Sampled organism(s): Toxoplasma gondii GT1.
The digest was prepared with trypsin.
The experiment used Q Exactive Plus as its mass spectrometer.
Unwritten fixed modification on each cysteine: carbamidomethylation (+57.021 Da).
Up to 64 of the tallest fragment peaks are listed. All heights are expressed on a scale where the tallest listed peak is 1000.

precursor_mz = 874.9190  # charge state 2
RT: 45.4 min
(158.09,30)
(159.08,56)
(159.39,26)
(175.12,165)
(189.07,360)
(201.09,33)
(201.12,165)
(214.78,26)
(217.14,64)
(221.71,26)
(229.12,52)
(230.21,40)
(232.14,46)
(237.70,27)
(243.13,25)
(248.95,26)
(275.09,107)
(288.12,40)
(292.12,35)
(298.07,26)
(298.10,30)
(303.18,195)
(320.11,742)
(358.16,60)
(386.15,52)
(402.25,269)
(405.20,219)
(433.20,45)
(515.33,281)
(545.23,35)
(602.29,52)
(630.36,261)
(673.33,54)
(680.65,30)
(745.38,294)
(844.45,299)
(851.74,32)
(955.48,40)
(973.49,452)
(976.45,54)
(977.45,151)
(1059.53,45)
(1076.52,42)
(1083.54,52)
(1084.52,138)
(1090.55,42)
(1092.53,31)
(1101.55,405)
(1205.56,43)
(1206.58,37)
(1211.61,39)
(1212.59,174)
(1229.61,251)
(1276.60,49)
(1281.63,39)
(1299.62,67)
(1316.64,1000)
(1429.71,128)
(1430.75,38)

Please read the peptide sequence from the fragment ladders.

The precursor, m/z 874.9190 with charge state 2+, has neutral mass 1747.823 Da.

y-ion ladder, read starting at the C-terminus, from H2O plus a proton (19.018):
y1 175.12: +156.10 = R
y2 303.18: +128.06 = Q
y3 402.25: +99.07 = V
y4 515.33: +113.08 = L/I
y5 630.36: +115.03 = D
y6 745.38: +115.02 = D
y7 844.45: +99.07 = V
y8 973.49: +129.04 = E
y9 1101.55: +128.06 = Q
y10 1229.61: +128.06 = Q
y11 1316.64: +87.03 = S
y12 1429.71: +113.07 = L/I
Delta (MH+ - last y): 319.12 = residues not identified by this step

b series, reading in from the N-terminus, initial value a proton (1.007):
b2 189.07: +188.06 = possibly G + M, or S + T
b3 320.11: +131.04 = M
b4 433.20: +113.09 = L/I

The steps fix [gap 188.06]MLSQQEVDDLVQR, where a mass stands for residues that they leave open. I and L are not distinguished.

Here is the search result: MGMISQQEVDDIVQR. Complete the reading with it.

Gap 188.06 -> MG (188.062)
Whole peptide: calculated 1747.823 Da, measured 1747.823.

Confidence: very high
Marked peaks:
mz,ion
1316.64,y11
320.11,b3
973.49,y8
1101.55,y9
189.07,b2
844.45,y7
745.38,y6
515.33,y4
402.25,y3
630.36,y5
1229.61,y10
405.20,a4
303.18,y2
1212.59,y10-NH3
201.12,int IS
175.12,y1
1084.52,y9-NH3
1429.71,y12
1299.62,y11-NH3
1083.54,y9-H2O
229.12,int EV
433.20,b4
955.48,y8-H2O
292.12,a3
158.09,y1-NH3